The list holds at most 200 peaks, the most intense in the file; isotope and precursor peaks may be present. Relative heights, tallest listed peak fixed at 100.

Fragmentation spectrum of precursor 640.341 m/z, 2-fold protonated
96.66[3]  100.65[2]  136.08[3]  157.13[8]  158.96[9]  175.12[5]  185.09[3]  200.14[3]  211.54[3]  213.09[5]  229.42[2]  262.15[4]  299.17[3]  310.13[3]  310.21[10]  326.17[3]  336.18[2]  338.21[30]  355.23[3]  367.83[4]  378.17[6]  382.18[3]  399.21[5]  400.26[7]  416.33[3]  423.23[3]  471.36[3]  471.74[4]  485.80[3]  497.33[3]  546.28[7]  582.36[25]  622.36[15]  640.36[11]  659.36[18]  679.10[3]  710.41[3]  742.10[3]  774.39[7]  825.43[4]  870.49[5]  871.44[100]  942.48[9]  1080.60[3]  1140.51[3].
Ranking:
- (-17.03)-QLLAPDLFHSR (very high, 99%)
Elemental formula: C59H90N16O16; Monoisotopic mass: 1278.6721 Da; Backbone bonds with an ion: 8 of 10; From protein: Peptidase (NVIE_027700, A0A060HUE1); Organism: Nitrososphaera viennensis; Neutral mass: 1278.667 Da; Order not shown by the fragments: Q1-L3
Matched peaks: 175.12 [y1], 185.09 [internal PD-CO], 213.09 [internal PD], 262.15 [y2], 310.21 [a3], 326.17 [internal PDL], 338.21 [b3], 382.18 [y3-NH3], 399.21 [y3], 471.74 [y8 2+], 546.28 [y4], 659.36 [y5], 774.39 [y6], 871.44 [y7], 942.48 [y8]

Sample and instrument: Sample organism: Nitrososphaera viennensis EN76. Recorded for this sample: strain: EN76; material: membrane fraction; medium: freshwater medium with ammonium chloride and pyruvate; setting: continuous bioreactor culture; extract: n-dodecyl-beta-D-maltoside solubilised membrane proteins, gel bands. The protease used was trypsin. Instrument: Q Exactive HF. The software merged each recognised isotope cluster into one peak at charge 1.